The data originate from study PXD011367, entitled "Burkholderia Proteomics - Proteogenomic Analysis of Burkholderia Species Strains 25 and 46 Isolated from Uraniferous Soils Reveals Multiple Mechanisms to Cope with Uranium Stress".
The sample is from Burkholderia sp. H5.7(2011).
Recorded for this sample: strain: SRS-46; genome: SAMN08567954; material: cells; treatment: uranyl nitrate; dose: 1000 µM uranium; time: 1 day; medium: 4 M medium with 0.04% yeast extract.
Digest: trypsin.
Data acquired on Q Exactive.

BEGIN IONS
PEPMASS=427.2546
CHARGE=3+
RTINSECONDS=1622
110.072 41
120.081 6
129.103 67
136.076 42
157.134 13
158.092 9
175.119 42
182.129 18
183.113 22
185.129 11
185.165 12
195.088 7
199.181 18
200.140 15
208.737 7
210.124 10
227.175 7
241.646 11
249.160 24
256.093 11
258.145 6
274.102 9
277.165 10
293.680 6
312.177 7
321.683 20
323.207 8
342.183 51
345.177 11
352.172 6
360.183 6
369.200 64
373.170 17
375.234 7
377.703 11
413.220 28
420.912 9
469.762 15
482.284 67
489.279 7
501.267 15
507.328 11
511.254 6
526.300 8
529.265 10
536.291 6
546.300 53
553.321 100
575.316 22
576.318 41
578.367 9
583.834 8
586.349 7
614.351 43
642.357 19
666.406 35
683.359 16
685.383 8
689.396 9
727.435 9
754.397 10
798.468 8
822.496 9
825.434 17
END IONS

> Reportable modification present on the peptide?
None.

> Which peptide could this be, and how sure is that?
IKDTGVIALGHR (confidence 0.99)

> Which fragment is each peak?
175.119 -> y1, 312.177 -> y2, 369.200 -> y3, 482.284 -> y4, 241.646 -> y4++, 553.321 -> y5, 277.165 -> y5++, 666.406 -> y6, 822.496 -> y8, 583.834 -> y11++, 258.145 -> b5++, 614.351 -> b6, 727.435 -> b7, 798.468 -> b8, 158.092 -> y1-NH3, 352.172 -> y3-NH3, 536.291 -> y5-NH3, 157.134 -> int IA-CO, 185.129 -> int IA, 195.088 -> int GH, 256.093 -> int DTG-H2O, 274.102 -> int DTG, 345.177 -> int KDT, 373.170 -> int DTGV, 110.072 -> imm H
Apparently also in the isolation window: QVLIAAHGNSLR (3+, m/z 426.91): 375.234 -> y3, 489.279 -> y4, 546.300 -> y5, 683.359 -> y6, 754.397 -> y7, 825.434 -> y8